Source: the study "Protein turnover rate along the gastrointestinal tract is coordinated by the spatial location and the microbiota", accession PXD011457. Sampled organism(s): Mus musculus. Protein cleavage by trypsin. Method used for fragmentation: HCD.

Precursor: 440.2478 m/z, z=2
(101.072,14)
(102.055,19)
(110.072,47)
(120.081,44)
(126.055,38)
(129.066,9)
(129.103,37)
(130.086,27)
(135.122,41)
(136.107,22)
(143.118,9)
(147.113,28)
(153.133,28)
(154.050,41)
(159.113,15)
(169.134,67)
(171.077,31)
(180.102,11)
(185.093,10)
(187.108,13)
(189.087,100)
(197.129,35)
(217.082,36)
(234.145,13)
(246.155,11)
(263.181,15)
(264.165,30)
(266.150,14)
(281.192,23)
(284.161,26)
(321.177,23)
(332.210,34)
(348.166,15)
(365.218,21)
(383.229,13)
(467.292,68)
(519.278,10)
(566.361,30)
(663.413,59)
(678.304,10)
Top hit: SEPVSVQK[+6.0201] (prob. 99%)
Modifications: a heavy SILAC label on K8; Formula: C31[13C]6H64N10O14; Error: +0.6 ppm; From protein: PDZ and LIM domain protein 5 (Pdlim5, Q8CI51); Protein positions: 90-97; Protein's organism: Mus musculus; Order not shown by the fragments: S1-E2, S5-V6
Peak identities:
(101.072,14) [immonium Q]
(102.055,19) [immonium E]
(110.072,47) [?]
(120.081,44) [?]
(126.055,38) [?]
(129.066,9) [?]
(129.103,37) [?]
(130.086,27) [?]
(135.122,41) [y1-H2O]
(136.107,22) [y1-NH3]
(143.118,9) [?]
(147.113,28) [?]
(153.133,28) [y1]
(154.050,41) [?]
(159.113,15) [?]
(169.134,67) [?]
(171.077,31) [?]
(180.102,11) [?]
(185.093,10) [?]
(187.108,13) [?]
(189.087,100) [a2]
(197.129,35) [?]
(217.082,36) [b2]
(234.145,13) [?]
(246.155,11) [?]
(263.181,15) [y2-H2O]
(264.165,30) [y2-NH3]
(266.150,14) [int. PVS-H2O]
(281.192,23) [y2]
(284.161,26) [int. PVS]
(321.177,23) [?]
(332.210,34) [y6^2]
(348.166,15) [?]
(365.218,21) [?]
(383.229,13) [int. PVSV]
(467.292,68) [y4]
(519.278,10) [?]
(566.361,30) [y5]
(663.413,59) [y6]
(678.304,10) [?]